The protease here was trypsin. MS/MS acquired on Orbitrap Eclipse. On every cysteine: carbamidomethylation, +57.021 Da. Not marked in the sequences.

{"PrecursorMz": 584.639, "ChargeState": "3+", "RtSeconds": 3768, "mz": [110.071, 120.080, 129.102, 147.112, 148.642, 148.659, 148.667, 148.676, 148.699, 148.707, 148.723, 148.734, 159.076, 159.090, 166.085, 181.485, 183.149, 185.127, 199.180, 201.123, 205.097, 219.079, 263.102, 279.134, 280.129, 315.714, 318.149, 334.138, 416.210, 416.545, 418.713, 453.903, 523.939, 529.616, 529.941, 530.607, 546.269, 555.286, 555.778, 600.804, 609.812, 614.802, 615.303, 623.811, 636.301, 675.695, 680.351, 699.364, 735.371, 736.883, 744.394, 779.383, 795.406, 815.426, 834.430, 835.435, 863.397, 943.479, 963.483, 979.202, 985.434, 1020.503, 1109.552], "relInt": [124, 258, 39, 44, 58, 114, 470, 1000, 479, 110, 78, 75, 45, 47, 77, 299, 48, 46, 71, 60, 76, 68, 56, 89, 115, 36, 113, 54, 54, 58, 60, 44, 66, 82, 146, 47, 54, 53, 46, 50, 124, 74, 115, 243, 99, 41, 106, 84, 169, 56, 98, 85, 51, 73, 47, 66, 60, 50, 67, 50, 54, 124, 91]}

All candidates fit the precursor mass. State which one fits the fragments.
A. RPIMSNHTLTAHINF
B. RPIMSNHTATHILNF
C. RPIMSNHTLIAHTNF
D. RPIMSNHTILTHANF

Best fit: B
Matched b and y ions: 7 for A, 11 for B, 6 for C and 6 for D.

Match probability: 0.99
Ions assigned:
110.07  imm(H)
120.08  imm(F)
166.09  y1+
263.10  y2-NH3+
280.13  y2+
418.71  b7++
546.27  b10-H2O++
555.29  b10++
614.80  b11-H2O++
615.30  b11-NH3++
623.81  b11++
680.35  b12++
699.36  b6+
736.88  b13++
744.39  y6+
815.43  y7+
1109.55  b10+